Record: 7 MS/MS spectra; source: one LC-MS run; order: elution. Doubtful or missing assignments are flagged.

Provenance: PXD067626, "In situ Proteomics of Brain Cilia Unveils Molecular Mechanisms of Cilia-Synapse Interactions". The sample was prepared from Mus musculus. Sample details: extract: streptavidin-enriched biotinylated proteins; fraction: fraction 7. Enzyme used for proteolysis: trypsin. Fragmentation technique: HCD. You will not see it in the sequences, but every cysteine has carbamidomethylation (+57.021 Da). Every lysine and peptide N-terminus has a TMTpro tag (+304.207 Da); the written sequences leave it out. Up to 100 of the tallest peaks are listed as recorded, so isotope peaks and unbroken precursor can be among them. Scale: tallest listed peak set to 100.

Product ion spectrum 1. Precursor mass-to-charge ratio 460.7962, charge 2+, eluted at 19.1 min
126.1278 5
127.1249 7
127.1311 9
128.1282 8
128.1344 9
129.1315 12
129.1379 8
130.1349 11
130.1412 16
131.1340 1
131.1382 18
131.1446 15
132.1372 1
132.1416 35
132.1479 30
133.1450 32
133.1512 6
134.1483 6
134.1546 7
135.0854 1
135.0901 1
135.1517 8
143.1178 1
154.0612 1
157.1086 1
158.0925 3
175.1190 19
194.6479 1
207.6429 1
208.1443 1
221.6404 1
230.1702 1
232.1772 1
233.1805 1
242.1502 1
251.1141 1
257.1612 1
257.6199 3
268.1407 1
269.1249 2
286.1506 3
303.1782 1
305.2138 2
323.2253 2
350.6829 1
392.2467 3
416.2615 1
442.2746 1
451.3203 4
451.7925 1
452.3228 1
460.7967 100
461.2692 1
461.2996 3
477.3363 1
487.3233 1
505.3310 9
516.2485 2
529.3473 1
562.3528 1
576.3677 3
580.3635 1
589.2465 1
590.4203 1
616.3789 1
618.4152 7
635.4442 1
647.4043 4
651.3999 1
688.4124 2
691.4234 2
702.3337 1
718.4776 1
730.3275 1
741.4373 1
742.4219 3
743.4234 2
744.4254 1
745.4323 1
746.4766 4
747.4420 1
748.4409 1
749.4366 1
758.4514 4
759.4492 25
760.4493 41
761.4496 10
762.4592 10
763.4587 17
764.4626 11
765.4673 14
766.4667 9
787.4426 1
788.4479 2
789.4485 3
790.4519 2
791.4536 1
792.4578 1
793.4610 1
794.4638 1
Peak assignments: no ion series assigned
Assignment: no confident match

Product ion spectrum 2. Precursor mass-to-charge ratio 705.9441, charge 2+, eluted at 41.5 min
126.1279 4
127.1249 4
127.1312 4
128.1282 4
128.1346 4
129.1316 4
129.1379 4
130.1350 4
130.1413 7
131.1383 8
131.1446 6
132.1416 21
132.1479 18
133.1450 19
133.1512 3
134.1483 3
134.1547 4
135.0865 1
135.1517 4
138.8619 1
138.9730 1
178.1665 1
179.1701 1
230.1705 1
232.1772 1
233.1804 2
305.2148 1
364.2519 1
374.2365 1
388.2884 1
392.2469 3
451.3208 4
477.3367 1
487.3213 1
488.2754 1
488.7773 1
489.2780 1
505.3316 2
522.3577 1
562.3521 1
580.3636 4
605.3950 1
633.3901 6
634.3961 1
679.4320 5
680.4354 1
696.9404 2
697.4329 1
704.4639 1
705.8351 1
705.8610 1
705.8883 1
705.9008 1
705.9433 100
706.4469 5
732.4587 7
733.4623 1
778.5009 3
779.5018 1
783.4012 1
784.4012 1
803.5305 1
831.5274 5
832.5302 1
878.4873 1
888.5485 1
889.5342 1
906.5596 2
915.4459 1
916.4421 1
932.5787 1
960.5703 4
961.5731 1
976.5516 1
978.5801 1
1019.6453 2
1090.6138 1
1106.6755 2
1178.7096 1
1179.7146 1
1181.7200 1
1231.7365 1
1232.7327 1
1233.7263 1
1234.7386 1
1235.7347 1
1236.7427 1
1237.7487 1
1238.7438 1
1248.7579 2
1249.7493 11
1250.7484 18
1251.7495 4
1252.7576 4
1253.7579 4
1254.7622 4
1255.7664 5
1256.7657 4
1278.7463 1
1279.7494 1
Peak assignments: 126.1279 = reporter ion, 127.1249 = reporter ion, 127.1312 = reporter ion, 128.1282 = reporter ion, 128.1346 = reporter ion, 129.1316 = reporter ion, 129.1379 = reporter ion, 130.1350 = reporter ion, 130.1413 = reporter ion, 131.1383 = reporter ion, 131.1446 = reporter ion, 132.1416 = reporter ion, 132.1479 = reporter ion, 133.1450 = reporter ion, 133.1512 = reporter ion, 134.1483 = reporter ion, 134.1547 = reporter ion, 135.1517 = reporter ion, 305.2148 = intact tag, 364.2519 = a1, 392.2469 = b1, 451.3208 = y1, 477.3367 = a2, 487.3213 = b2-H2O, 505.3316 = b2, 605.3950 = a3, 633.3901 = b3, 634.3961 = b3 M+1, 679.4320 = y3, 680.4354 = y3 M+1, 696.9404 = p-H2O++, 697.4329 = p-NH3++, 704.4639 = a4, 705.9433 = p++, 706.4469 = p++ M+1, 732.4587 = b4, 733.4623 = b4 M+1, 778.5009 = y4, 779.5018 = y4 M+1, 888.5485 = y5-H2O, 889.5342 = y5-NH3, 906.5596 = y5, 932.5787 = a6, 960.5703 = b6, 961.5731 = b6 M+1, 1019.6453 = y6
Assignment: SLQVLDK, moderate

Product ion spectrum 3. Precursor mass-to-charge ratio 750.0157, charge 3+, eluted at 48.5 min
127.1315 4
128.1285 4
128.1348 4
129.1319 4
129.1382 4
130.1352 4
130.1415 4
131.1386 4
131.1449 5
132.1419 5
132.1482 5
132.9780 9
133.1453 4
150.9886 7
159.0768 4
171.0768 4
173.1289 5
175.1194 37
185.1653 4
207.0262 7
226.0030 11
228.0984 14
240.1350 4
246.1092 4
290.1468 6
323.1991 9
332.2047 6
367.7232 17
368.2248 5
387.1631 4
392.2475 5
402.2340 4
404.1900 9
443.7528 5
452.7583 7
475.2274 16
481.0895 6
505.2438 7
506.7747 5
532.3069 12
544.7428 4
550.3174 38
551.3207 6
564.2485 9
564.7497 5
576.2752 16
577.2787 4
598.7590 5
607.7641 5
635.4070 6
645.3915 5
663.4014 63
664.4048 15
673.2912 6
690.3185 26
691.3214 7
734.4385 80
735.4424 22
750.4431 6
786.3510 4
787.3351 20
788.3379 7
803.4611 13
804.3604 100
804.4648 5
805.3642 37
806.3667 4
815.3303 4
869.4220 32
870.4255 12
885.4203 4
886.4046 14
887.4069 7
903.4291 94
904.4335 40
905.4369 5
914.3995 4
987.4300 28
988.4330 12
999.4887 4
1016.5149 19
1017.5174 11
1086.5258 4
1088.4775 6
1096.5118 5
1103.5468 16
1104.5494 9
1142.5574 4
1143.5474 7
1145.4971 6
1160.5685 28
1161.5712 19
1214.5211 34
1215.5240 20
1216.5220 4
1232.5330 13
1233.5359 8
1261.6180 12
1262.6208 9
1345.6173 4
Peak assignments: no ion series assigned
Assignment: no peptide assigned

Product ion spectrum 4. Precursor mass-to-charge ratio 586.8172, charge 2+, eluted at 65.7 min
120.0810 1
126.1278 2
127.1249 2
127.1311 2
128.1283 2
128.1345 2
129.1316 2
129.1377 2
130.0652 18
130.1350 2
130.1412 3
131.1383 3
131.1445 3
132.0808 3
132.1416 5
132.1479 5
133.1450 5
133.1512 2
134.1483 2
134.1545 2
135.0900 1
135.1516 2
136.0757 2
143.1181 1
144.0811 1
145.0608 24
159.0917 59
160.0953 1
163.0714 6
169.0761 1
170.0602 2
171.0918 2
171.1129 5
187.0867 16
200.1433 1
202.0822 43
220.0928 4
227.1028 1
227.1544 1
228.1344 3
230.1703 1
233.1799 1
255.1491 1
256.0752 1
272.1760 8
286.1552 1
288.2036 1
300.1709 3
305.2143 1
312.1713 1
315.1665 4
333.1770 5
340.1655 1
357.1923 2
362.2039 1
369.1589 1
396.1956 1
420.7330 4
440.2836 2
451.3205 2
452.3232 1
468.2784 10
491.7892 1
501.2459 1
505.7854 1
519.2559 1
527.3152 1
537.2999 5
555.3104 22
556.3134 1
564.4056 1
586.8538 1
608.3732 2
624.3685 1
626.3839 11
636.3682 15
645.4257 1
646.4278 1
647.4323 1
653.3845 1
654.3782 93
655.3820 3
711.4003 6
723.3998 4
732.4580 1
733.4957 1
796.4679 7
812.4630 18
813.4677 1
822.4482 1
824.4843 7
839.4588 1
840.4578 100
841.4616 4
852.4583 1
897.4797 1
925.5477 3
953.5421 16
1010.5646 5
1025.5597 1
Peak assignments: no ion series assigned
Assignment: not identified

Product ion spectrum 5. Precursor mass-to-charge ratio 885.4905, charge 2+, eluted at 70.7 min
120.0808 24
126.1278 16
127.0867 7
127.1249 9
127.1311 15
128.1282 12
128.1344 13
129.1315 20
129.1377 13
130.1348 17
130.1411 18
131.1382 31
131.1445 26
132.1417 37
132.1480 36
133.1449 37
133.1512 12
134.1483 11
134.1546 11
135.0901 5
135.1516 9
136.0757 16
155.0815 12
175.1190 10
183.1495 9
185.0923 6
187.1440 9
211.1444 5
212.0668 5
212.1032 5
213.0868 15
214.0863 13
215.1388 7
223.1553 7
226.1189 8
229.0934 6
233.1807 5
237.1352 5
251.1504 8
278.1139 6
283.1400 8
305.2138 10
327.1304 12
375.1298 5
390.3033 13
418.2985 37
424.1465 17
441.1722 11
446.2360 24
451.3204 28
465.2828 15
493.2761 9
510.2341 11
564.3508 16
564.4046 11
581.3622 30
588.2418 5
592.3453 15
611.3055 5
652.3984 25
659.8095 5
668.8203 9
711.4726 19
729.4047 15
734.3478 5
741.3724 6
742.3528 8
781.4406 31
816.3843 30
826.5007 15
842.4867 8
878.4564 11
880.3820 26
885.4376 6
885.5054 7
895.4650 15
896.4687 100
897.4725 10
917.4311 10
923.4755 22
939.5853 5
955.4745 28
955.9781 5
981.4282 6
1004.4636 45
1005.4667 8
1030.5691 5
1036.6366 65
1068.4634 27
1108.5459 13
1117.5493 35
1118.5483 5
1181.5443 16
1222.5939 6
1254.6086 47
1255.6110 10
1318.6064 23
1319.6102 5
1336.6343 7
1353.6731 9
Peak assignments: no ion series assigned
Assignment: unidentified

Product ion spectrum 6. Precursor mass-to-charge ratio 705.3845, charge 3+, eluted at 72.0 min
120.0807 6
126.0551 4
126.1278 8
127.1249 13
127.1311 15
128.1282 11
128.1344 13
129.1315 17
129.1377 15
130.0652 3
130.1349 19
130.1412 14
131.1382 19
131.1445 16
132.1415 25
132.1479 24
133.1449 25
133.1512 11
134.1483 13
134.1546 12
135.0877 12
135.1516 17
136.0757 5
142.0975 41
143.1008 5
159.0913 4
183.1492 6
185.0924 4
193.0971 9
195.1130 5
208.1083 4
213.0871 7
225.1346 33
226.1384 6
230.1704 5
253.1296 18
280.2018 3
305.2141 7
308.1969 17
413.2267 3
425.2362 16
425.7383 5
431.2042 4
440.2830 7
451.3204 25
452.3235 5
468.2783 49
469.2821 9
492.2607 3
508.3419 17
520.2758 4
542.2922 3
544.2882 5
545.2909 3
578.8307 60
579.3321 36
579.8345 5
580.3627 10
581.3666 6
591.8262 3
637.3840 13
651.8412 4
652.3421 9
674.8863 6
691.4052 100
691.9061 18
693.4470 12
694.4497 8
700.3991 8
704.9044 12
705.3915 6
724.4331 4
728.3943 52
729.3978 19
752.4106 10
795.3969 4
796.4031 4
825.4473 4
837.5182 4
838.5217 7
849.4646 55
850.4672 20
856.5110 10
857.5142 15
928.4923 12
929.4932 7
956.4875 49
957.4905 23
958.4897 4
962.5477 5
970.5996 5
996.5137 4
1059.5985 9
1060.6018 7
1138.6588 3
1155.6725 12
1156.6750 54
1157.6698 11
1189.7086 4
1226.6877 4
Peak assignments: no ion series assigned
Assignment: unknown

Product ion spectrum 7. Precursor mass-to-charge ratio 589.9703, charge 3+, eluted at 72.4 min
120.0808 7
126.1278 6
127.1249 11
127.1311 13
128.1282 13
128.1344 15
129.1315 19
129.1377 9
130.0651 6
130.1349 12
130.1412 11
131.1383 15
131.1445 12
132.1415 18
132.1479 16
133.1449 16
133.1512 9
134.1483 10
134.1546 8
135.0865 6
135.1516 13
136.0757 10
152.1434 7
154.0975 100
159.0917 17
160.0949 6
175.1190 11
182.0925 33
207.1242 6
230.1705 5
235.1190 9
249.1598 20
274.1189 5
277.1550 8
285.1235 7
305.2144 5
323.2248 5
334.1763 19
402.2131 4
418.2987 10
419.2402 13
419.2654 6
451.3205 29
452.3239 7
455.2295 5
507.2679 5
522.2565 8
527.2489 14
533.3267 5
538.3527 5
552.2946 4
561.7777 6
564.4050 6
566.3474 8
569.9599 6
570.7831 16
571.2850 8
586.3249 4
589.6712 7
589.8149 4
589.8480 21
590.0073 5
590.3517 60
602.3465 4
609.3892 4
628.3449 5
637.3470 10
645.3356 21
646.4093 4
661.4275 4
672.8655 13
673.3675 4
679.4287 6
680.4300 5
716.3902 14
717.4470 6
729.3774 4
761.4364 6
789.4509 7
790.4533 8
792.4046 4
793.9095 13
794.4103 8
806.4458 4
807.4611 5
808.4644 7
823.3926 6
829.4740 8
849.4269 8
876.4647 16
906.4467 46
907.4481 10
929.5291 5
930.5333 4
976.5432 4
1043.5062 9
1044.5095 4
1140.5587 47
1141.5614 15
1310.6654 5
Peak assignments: no ion series assigned
Assignment: no confident match